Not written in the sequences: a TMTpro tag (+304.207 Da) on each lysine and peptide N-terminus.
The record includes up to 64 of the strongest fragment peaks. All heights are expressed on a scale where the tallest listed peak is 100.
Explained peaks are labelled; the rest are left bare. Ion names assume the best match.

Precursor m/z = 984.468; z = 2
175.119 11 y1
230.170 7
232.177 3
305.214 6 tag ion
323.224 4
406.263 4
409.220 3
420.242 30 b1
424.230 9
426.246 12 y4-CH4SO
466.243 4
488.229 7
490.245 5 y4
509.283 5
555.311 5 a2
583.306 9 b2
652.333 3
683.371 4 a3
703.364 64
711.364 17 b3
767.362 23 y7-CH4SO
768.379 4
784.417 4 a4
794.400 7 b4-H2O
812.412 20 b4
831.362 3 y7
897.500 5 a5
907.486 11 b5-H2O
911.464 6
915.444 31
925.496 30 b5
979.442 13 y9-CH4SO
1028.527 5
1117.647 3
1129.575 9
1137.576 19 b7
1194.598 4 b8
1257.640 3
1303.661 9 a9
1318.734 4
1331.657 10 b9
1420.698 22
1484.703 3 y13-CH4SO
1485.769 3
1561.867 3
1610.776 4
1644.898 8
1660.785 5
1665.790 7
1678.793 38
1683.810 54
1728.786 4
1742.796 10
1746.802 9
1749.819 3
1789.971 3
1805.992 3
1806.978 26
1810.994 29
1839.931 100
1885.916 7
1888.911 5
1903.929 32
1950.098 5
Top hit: DYQTLPDGHM[Oxidation]PAM[Oxidation]R (confident)
Formula: C77[13C]7H131N21[15N]2O27S2 | Explained intensity: 32% | Backbone bonds with an ion: 10 of 13 | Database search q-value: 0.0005 | Protein match: Actin-binding LIM protein 1 (ABLIM1, O14639) | Residues: 687-700 | Organism: Homo sapiens

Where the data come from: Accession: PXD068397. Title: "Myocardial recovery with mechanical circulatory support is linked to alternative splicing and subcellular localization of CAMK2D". Sampled organism(s): Homo sapiens. The digesting enzyme was trypsin. Instrument for these spectra: Q Exactive HF-X. Where isotope peaks gave a fragment's charge, it was converted to its singly charged m/z.